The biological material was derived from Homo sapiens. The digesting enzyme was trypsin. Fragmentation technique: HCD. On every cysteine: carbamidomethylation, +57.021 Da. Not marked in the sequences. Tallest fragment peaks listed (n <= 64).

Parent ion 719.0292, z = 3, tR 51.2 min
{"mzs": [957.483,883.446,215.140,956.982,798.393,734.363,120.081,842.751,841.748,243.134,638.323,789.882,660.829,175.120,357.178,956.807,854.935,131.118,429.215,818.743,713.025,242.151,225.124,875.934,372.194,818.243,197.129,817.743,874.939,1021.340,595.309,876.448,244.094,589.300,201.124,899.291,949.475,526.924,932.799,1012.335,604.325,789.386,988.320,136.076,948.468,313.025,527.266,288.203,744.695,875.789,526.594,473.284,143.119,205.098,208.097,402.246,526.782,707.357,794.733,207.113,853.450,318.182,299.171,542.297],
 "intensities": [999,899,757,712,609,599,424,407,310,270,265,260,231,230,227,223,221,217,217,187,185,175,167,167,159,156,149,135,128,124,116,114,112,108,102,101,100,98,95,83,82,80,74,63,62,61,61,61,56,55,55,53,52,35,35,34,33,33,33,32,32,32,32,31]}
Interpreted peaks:
y1 +R 175.120
y8++ 526.782
y9++ +H 595.309
y10++ +M 660.829
y11++ +F 734.363
y12++ +Q 798.393
y13++ +L 854.935
y14++ +G 883.446
y14+++ 589.300
y15++ +F 956.982
y15+++ 638.323
b2 +EL 243.134
y12-H2O++ 789.386
y12-NH3++ 789.882
y14-NH3++ 874.939
b2-H2O 225.124
b3-H2O 372.194
b4-H2O 429.215
b5-H2O 542.297
b8-H2O 948.468
a2 215.140
precursor-H2O+++ 713.025
int. FG 205.098
int. LQ 242.151
int. GLQ 299.171
int. LFG 318.182
imm(F) 120.081
imm(Y) 136.076
y15++ 13C 957.483
ID: ELFGLQFMHTYIQESRR (99%)
Error: -1.1 ppm
Share of listed intensity explained: 67%
Bonds covered: 9 of 16
Taxon: Homo sapiens
Precursor neutral mass: 2154.066 Da
Order not shown by the fragments: E1-L2, T10-R16